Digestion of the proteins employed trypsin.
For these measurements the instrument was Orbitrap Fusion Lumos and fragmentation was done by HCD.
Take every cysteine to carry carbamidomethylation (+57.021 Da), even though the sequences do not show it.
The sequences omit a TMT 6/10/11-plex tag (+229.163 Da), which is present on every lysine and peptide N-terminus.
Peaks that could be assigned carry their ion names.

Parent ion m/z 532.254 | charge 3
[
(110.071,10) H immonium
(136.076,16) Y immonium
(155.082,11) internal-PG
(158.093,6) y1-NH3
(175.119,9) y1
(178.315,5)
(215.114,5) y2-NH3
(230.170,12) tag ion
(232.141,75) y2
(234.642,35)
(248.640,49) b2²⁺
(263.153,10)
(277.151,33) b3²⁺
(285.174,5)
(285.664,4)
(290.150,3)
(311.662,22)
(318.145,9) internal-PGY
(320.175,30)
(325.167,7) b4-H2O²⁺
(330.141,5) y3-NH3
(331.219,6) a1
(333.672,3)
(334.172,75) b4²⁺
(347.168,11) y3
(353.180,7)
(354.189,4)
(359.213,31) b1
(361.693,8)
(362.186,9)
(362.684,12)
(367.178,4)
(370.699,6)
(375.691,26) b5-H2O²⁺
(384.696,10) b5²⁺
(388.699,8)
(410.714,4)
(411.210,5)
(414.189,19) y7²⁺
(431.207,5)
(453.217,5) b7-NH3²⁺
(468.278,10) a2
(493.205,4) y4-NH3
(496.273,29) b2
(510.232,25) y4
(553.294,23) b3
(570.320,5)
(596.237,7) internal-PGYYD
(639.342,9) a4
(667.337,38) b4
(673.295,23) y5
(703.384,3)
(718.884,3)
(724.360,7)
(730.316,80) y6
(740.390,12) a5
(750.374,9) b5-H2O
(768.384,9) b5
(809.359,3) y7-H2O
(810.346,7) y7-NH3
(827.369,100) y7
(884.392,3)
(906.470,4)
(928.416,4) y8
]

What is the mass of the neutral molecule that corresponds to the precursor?
A neutral mass of 1593.740 Da follows from (m/z − 1.00728) × 3.

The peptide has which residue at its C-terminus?
The residue is arginine (R).

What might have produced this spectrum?
EHGNTPGYYDGR (prob. 99%)

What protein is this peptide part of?
Ribulose bisphosphate carboxylase small subunit 2B, chloroplastic (RBCS-2B, P10797), residues 109 to 120 (other genes whose proteins hold it: 4).

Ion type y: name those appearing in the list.
y1, y2, y3, y4, y5, y6, y7 and y8.

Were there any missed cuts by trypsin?
Zero.

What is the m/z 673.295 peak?
m/z 673.295 corresponds to y5, i.e. the last 5 residues (YYDGR), charge 1+.